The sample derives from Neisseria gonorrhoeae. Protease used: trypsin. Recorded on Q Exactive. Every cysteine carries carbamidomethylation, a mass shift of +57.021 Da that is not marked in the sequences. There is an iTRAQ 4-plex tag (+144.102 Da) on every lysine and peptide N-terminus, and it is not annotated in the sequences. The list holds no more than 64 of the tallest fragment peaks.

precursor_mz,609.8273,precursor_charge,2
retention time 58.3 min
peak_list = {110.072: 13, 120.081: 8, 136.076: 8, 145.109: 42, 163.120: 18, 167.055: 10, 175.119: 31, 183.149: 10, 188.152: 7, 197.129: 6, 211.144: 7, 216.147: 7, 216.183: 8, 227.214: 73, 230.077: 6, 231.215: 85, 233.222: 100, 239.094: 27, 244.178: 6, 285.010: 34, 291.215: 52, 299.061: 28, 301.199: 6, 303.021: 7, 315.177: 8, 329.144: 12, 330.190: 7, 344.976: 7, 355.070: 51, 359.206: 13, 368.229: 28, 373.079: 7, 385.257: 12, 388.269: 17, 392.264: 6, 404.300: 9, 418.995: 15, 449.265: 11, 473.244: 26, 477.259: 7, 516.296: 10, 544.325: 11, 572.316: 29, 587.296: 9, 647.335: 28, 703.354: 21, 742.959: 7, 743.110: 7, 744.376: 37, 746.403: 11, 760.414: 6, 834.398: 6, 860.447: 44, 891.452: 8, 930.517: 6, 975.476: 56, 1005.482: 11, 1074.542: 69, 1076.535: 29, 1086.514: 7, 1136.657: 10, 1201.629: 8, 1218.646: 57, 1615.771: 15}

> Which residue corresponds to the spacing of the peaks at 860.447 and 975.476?
A gap of 115.029 fits asparagine (N) with deamidation, residue mass 115.027.

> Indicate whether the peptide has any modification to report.
Yes, the peptide bears deamidation on N2.

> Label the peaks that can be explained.
175.119 (y1) | 385.257 (y3) | 516.296 (y4) | 647.335 (y5) | 746.403 (y6) | 860.447 (y7) | 975.476 (y8) | 244.178 (b1) | 359.206 (b2) | 473.244 (b3) | 572.316 (b4) | 703.354 (b5) | 834.398 (b6) | 368.229 (y3-NH3) | 216.183 (a1) | 1218.646 (precursor) | 329.144 (internal-N(+0.98)NV) | 145.109 (intact tag)

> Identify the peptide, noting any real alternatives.
VN(+0.98)NVMMPLR - firm, 99%

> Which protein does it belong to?
Bifunctional (P)ppGpp synthetase II and guanosine-3',5'-bis pyrophosphate 3'-pyrophosphohydrolase (spoT, A0AAQ1E6N3), residues 439 to 447; the same sequence is also encoded elsewhere (other genes: 1).

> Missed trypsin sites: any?
Count: 0.